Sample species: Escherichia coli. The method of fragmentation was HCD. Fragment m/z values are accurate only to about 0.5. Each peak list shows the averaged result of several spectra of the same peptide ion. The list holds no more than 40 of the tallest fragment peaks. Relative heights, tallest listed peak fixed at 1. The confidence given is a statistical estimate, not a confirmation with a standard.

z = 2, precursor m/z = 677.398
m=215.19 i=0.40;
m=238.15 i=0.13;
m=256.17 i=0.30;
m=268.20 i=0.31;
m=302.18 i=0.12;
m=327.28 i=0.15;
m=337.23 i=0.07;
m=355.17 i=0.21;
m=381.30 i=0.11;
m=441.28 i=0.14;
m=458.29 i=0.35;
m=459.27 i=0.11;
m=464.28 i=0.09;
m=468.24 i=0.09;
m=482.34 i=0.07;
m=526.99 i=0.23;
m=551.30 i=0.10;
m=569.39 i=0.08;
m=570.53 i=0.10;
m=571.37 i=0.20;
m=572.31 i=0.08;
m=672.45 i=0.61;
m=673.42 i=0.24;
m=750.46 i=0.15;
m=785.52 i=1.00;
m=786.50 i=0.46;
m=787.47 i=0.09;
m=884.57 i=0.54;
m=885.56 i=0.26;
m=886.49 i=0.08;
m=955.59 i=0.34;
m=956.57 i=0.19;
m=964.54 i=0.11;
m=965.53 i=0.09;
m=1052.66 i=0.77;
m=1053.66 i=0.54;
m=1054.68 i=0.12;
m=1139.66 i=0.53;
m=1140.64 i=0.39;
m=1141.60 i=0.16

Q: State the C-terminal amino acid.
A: R = arginine.

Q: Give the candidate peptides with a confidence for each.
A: TLSPAVITLPWR, 0.99

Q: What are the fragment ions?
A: b2 215.19 | b3 302.18 | b4-H2O 381.30 | y3-NH3 441.28 | y3 458.29 | y3 iso1 459.27 | y9^2+ 526.99 | b6-H2O 551.30 | b6 569.39 | y10^2+ 570.53 | y4 571.37 | y4 iso1 572.31 | y5 672.45 | y5 iso1 673.42 | y6 785.52 | y6 iso1 786.50 | y7 884.57 | y7 iso1 885.56 | y8 955.59 | y8 iso1 956.57 | y9 1052.66 | y9 iso1 1053.66 | y10 1139.66 | y10 iso1 1140.64

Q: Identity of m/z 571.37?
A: The identity of the m/z 571.37 peak is y4: the last 4 residues (LPWR), charge 1+.